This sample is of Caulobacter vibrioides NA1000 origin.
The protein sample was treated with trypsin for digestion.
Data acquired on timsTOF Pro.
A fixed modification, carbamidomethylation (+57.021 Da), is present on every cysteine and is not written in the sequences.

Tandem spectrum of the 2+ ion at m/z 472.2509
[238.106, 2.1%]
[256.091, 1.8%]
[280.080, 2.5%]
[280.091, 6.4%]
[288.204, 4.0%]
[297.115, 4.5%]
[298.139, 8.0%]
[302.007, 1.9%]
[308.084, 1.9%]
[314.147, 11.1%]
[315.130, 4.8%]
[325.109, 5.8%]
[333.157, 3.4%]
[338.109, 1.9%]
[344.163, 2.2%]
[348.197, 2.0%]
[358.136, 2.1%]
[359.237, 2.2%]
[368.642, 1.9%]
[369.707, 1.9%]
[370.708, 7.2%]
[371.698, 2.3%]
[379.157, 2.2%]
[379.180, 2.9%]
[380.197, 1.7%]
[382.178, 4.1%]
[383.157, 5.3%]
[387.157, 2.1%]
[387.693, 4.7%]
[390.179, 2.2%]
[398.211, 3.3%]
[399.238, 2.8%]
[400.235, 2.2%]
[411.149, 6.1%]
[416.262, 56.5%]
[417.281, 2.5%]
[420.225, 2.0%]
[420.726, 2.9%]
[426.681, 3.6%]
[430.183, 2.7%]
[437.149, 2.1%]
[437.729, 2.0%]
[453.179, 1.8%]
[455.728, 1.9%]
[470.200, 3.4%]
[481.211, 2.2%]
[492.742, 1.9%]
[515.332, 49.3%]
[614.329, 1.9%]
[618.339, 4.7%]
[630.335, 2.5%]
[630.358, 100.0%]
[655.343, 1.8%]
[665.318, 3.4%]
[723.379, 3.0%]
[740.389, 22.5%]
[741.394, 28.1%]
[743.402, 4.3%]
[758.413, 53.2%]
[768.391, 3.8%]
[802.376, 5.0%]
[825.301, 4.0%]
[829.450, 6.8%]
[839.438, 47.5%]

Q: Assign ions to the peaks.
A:
288.204,y2
297.115,b3-NH3
314.147,b3
315.130,internal-AQD
359.237,y3
370.708,y7-H2O++
399.238,y4-NH3
416.262,y4
515.332,y5
630.358,y6
741.394,y7-NH3
758.413,y7
829.450,y8

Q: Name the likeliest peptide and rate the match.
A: NAQDVGAIR
How sure: 99%
Lower-ranked matches: none found